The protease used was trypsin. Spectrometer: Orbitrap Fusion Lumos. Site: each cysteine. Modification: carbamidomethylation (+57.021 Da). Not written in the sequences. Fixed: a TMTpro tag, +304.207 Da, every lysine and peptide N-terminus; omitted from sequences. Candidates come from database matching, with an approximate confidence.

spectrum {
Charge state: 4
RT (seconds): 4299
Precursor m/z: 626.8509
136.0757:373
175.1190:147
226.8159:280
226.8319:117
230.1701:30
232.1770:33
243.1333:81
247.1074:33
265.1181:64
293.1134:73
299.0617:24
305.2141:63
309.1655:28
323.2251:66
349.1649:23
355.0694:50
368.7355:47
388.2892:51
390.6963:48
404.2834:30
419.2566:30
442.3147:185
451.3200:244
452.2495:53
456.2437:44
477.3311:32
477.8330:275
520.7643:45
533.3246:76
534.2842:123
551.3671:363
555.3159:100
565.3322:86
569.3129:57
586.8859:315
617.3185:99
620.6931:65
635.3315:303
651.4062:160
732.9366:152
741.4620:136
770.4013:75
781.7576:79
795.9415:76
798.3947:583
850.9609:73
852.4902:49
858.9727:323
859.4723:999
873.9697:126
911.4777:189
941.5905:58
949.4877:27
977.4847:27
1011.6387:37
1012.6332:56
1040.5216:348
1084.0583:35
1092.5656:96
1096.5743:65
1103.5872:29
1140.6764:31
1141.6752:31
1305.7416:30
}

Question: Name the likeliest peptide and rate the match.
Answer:
* NDTYLEYEAFAKK (0.99)

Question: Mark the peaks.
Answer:
m/z 136.0757: imm Y
m/z 243.1333: internal LE
m/z 247.1074: internal TY-H2O
m/z 265.1181: internal TY
m/z 293.1134: internal EY
m/z 305.2141: cleaved tag
m/z 419.2566: b1
m/z 442.3147: y2++
m/z 451.3200: y1
m/z 477.8330: y3++
m/z 534.2842: b2
m/z 551.3671: y4++
m/z 586.8859: y5++
m/z 617.3185: b3-H2O
m/z 635.3315: b3
m/z 651.4062: y6++
m/z 732.9366: y7++
m/z 770.4013: a4
m/z 798.3947: b4
m/z 911.4777: b5
m/z 1040.5216: b6

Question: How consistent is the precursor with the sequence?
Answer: The calculated m/z is 626.8518, so the error is -1.4 ppm.